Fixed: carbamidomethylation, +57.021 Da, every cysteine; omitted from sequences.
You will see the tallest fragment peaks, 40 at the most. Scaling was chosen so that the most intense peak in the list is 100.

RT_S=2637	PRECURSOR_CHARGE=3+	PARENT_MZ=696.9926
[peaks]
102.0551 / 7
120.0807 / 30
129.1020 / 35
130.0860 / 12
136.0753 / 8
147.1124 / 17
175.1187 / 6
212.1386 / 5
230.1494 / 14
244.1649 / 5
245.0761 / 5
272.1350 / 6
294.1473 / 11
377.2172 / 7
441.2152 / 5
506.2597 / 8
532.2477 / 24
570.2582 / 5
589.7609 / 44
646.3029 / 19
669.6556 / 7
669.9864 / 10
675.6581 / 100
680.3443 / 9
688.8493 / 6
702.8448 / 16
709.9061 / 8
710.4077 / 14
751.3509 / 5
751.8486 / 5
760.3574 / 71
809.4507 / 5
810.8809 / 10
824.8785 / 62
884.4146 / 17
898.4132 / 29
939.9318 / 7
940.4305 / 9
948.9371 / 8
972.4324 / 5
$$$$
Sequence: RDRTQQYDDLIDEFM[+15.9949]K
Est. probability: 0.99
Modifications: oxidation on M15 | Formula: C88H137N25O32S | Theoretical neutral mass: 2087.9582 Da | Matched intensity: 81% | Protein match: NAD-dependent malic enzyme, mitochondrial (ME2, P23368) | Protein positions: 225-240 | Protein's organism: Homo sapiens
Explained peaks:
147.11  y1
294.15  y2
441.22  y3
570.26  y4
272.14  b2
532.25  b8^2+
589.76  b9^2+
646.30  b10^2+
702.84  b11^2+
760.36  b12^2+
824.88  b13^2+
898.41  b14^2+
129.10  y1-18
130.09  y1-17
230.15  y2-64
377.22  y3-64
506.26  y4-64
751.35  b12-18^2+
751.85  b12-17^2+
675.66  precursor-64^3+
245.08  int. DE
102.06  immonium E
120.08  immonium F
136.08  immonium Y

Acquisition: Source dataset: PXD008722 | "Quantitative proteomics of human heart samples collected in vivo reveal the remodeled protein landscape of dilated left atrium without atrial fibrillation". The sample material stems from Homo sapiens. Sample conditions: material: right atrium biopsy; clinical group: mitral valve regurgitation; fraction: 12. Peptides were generated by digestion with trypsin. MS2 spectra: HCD, acquired on Q Exactive.